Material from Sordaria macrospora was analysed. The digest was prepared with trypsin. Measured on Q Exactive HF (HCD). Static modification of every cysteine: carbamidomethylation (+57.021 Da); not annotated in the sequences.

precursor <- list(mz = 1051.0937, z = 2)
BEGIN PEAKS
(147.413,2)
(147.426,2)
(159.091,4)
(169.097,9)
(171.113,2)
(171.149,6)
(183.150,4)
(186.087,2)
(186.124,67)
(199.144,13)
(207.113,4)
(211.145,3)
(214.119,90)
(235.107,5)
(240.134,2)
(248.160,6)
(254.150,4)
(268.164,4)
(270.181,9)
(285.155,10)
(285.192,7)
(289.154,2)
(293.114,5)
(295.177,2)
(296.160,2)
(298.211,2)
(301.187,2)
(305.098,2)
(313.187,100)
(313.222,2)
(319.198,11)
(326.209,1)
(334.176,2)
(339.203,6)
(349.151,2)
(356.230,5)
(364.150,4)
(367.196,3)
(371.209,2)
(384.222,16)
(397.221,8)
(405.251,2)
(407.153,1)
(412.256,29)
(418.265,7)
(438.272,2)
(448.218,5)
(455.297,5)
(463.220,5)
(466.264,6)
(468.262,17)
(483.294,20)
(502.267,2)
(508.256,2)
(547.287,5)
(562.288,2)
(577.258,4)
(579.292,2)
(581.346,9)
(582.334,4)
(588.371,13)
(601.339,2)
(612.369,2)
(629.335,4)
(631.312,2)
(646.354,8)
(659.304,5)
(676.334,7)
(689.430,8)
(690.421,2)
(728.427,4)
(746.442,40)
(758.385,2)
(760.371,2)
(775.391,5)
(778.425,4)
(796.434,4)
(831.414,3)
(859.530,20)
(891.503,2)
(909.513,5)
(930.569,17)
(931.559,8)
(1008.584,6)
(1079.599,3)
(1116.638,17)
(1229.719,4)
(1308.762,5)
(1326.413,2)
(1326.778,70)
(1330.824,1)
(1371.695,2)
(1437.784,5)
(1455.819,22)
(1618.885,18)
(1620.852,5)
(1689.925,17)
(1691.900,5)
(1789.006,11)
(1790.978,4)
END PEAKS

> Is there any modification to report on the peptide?
No, none.

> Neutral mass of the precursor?
It comes to 2100.173 Da, via (m/z − 1.00728) × 2.

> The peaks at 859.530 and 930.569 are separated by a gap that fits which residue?
The gap comes to 71.039. The residue that fits is alanine (A), residue mass 71.037.

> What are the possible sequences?
NVVVAYEPIWAIGTGLVATK
Probability correct: 0.99
Other candidates: none

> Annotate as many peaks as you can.
248.160 is y2, 319.198 is y3, 418.265 is y4, 588.371 is y6, 689.430 is y7, 746.442 is y8, 859.530 is y9, 930.569 is y10, 1116.638 is y11, 1229.719 is y12, 1326.778 is y13, 1455.819 is y14, 728.427 is y14(2+), 1618.885 is y15, 1689.925 is y16, 1789.006 is y17, 214.119 is b2, 313.187 is b3, 412.256 is b4, 483.294 is b5, 646.354 is b6, 775.391 is b7, 301.187 is y3-H2O, 1308.762 is y13-H2O, 295.177 is b3-H2O, 296.160 is b3-NH3, 466.264 is b5-NH3, 629.335 is b6-NH3, 758.385 is b7-NH3, 186.124 is a2, 285.192 is a3, 455.297 is a5, 171.113 is int. VA, 171.149 is int. VV-CO, 183.150 is int. PI-CO, 199.144 is int. VV, 207.113 is int. AY-CO, 211.145 is int. PI, 235.107 is int. AY, 270.181 is int. VVA, 293.114 is int. YE, 298.211 is int. VVV, 334.176 is int. VAY, 364.150 is int. AYE, 371.209 is int. IWA, 397.221 is int. PIW, 463.220 is int. VAYE, 468.262 is int. PIWA, 581.346 is int. PIWAI, 159.091 is immonium W

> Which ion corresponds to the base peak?
The peak at m/z 313.187 comes from b3, that is, the first 3 residues (NVV), charge 1+.

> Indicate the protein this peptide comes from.
Triosephosphate isomerase (SMACR_02004, A0A8S8ZJU5), residues 161 to 180.

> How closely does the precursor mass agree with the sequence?
m/z calculated: 1051.0882. Resulting error: +5.2 ppm.

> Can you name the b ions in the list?
b2, b3, b4, b5, b6 and b7.